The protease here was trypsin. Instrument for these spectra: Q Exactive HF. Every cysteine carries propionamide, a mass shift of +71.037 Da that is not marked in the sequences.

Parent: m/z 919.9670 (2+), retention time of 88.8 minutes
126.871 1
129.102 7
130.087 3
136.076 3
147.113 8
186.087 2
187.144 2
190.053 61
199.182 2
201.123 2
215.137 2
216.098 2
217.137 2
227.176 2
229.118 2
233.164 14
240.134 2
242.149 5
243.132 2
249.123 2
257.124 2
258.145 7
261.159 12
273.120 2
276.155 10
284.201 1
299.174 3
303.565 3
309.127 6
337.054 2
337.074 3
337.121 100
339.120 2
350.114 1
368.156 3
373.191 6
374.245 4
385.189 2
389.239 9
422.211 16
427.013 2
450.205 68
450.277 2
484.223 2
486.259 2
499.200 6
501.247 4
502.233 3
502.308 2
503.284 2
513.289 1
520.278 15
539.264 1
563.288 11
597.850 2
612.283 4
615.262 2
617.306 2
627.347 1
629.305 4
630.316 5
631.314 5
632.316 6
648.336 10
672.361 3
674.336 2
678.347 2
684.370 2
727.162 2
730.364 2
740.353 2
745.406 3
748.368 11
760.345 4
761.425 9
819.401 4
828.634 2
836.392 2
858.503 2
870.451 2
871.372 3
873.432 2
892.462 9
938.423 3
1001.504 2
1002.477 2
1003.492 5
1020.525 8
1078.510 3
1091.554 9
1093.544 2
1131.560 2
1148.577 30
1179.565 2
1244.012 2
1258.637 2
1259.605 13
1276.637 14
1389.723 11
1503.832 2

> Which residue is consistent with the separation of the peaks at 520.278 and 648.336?
A gap of 128.058 fits glutamine (Q), residue mass 128.059.

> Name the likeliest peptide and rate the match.
* [Acetyl]-M[Oxidation]FLLQGAQMLQMLEK (confidence 99%)

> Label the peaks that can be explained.
y1-18 129.102
y1-17 130.087
y1 147.113
int(QG) 186.087
b1 190.053
int(LL-28) 199.182
int(LE-28) 215.137
int(LL) 227.176
int(FL-28) 233.164
int(LQ) 242.149
int(LE) 243.132
int(QGA) 257.124
y2-18 258.145
int(FL) 261.159
y2 276.155
a2 309.127
b2 337.121
int(QML) 373.191
int(FLL) 374.245
y3 389.239
a3 422.211
b3 450.205
int(QMLQ) 501.247
int(QMLE) 502.233
y4 520.278
b4 563.288
b5-64 627.347
y5-17 631.314
y5 648.336
b6-64 684.370
b6-18 730.364
b6 748.368
y6 761.425
b7 819.401
y7 892.462
y8-17 1003.492
y8 1020.525
b9 1078.510
y9 1091.554
y10-17 1131.560
y10 1148.577
y11-18 1258.637
y11-17 1259.605
y11 1276.637
y12 1389.723